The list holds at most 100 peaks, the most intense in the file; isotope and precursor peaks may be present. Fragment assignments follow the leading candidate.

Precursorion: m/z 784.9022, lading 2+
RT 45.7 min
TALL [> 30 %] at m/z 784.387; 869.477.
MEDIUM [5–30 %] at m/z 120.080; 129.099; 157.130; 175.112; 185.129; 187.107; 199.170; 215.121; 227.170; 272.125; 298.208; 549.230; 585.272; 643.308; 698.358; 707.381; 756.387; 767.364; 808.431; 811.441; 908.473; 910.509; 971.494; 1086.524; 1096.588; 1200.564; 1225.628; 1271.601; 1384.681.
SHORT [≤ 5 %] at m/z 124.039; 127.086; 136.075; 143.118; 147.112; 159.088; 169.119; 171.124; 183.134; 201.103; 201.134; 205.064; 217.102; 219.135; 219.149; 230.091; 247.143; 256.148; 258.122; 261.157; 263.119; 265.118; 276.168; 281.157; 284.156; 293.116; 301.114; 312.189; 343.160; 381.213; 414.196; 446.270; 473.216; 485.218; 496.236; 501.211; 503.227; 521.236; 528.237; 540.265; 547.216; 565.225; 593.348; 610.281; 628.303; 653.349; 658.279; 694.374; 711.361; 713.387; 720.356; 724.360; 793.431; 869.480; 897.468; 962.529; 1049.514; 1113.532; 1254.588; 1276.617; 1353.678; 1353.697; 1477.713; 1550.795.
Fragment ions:
* 276.168 = y2
* 446.270 = y4
* 593.348 = y5
* 707.381 = y6
* 808.431 = y7
* 971.494 = y8
* 1086.524 = y9
* 1200.564 = y10
* 1271.601 = y11
* 1384.681 = y12
* 185.129 = b2
* 298.208 = b3
* 1254.588 = y11-NH3
* 1276.617 = b12-NH3
* 301.114 = int. AND
* 414.196 = int. LAND
* 120.080 = imm(F)
* 136.075 = imm(Y)
Sequences that fit:
- AILANDYTNFGLTR [0.90]
Mods: none; Chemical formula: C70H109N19O22; Theoretical neutral mass: 1567.7995 Da; Bonds covered: 10 of 13; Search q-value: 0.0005; Neutral mass: 1567.790 Da

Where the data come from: The peptides come from proteins digested with trypsin.